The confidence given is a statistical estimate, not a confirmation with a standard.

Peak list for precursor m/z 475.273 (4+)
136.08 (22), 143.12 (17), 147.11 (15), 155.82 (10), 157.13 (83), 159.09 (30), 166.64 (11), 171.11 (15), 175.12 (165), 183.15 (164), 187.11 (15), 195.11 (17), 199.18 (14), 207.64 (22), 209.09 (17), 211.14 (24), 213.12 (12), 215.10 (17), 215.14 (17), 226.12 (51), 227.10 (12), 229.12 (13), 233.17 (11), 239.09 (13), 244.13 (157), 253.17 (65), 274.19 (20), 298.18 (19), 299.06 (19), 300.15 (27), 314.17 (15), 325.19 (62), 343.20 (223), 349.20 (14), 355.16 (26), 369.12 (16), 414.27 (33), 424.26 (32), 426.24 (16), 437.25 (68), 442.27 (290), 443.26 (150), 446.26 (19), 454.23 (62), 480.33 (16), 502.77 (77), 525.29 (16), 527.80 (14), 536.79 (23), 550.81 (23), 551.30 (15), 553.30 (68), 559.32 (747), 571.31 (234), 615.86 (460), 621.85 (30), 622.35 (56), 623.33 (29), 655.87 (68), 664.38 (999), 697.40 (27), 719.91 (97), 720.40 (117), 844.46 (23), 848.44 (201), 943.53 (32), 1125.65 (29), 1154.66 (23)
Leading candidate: KDVVEPLLRPQWYVR 99%
Explained intensity: 85%
Backbone bonds with an ion: 12 of 14
Protein: Valine--tRNA ligase (VARS1, P26640)
Organism: Homo sapiens
Order taken from the database: K1-D2, P10-Q11
Annotated peaks:
136.08 immonium Y
159.09 immonium W
175.12 y1
183.15 PL-28 internal
187.11 DV-28 internal
211.14 PL internal
213.12 b4-17^2
215.10 DV internal
226.12 b2-18
227.10 b2-17
229.12 VE internal
244.13 b2
274.19 y2
314.17 DVV internal
325.19 b3-18
343.20 b3
414.27 a4
424.26 b4-18
437.25 y3
442.27 b4
443.26 y10^3
480.33 PLLR internal
502.77 y7^2
550.81 y8-17^2
553.30 b5-18
559.32 y8^2
571.31 b5
615.86 y9^2
623.33 y4
655.87 y10-17^2
664.38 y10^2
719.91 y11-18^2
720.40 y11-18^2 isotope
848.44 y6

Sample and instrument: Sample origin: Homo sapiens. The sample: run type: fraction series; strain: Hep3B; material: cells; health: hepatocellular carcinoma; method: Q Exactive, data-dependent LC-MS/MS; fraction: fraction 14. For these spectra the fragmentation method was HCD.